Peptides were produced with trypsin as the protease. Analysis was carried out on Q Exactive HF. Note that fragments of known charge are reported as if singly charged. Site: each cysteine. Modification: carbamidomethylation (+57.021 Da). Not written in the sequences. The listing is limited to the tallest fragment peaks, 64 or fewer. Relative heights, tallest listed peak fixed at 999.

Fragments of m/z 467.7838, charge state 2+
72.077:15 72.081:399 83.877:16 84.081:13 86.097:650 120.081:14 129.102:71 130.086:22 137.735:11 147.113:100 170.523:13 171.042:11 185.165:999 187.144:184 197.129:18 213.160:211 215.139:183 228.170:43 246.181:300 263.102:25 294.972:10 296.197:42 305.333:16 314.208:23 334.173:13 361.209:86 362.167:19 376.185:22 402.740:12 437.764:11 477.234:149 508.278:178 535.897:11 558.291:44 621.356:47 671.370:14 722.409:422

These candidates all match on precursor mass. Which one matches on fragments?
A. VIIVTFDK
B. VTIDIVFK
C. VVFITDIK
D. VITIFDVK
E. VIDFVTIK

Best fit: D

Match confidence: 99%
Fragment annotation: y1 (147.113), y2 (246.181), y3 (361.209), y4 (508.278), y5 (621.356), y6 (722.409), b2 (213.160), b3 (314.208), y1-H2O (129.102), y1-NH3 (130.086), y2-H2O (228.170), b3-H2O (296.197), b6-H2O (671.370), a2 (185.165), int. IT-CO (187.144), int. IT-H2O (197.129), int. IT (215.139), int. FD (263.102), int. IFD (376.185), int. TIFD (477.234), Imm-V (72.081), Imm-K-NH3 (84.081), Imm-L/I (86.097), Imm-F (120.081)